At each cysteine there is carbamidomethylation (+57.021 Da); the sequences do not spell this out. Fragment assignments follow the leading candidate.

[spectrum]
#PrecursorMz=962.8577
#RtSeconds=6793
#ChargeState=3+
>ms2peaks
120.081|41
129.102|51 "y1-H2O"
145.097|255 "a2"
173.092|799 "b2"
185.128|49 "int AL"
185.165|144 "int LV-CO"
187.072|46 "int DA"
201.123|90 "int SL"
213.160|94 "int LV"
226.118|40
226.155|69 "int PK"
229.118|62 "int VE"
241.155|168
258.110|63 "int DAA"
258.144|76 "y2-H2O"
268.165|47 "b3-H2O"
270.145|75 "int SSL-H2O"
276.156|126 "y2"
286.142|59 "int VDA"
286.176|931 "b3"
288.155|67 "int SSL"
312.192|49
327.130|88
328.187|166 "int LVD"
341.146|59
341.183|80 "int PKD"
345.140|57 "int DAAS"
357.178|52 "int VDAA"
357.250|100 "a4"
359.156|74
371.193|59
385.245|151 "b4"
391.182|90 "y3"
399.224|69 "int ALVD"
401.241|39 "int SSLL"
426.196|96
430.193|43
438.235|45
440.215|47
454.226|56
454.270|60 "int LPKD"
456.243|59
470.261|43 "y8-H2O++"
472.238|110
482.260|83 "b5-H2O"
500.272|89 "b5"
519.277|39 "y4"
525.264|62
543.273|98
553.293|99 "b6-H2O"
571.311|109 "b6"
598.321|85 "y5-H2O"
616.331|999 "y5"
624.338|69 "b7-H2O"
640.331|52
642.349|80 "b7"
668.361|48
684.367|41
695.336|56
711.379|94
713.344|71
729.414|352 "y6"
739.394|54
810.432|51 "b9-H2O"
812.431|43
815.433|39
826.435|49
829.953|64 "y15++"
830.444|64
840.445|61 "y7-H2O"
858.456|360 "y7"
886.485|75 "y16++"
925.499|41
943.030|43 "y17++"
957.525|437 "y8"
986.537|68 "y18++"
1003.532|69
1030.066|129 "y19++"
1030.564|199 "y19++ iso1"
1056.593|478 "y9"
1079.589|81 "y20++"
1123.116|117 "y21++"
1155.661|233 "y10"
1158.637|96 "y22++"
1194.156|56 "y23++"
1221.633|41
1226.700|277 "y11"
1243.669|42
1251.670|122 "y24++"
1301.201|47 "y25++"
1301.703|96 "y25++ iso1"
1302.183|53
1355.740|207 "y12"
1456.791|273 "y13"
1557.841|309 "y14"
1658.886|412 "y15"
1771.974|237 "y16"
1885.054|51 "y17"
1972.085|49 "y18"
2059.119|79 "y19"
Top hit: TALVDAASVSSLLTTTEAVVVELPKDEK
Probability correct: 99%
Mods: none | Share of listed intensity explained: 84% | Bonds covered: 25 of 27 | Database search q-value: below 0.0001 | Protein match: Chaperonin CPN60-2, mitochondrial (LOC101250927, A0A3Q7I956) | Species: Solanum lycopersicum | Residues the ladder does not order: T1-A2, E27-K28

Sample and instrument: Sample species: Solanum lycopersicum. The sample: strain: Micro-Tom; material: stamens from 10 mm floral buds. The protein sample was treated with trypsin for digestion. Data were collected on Q Exactive.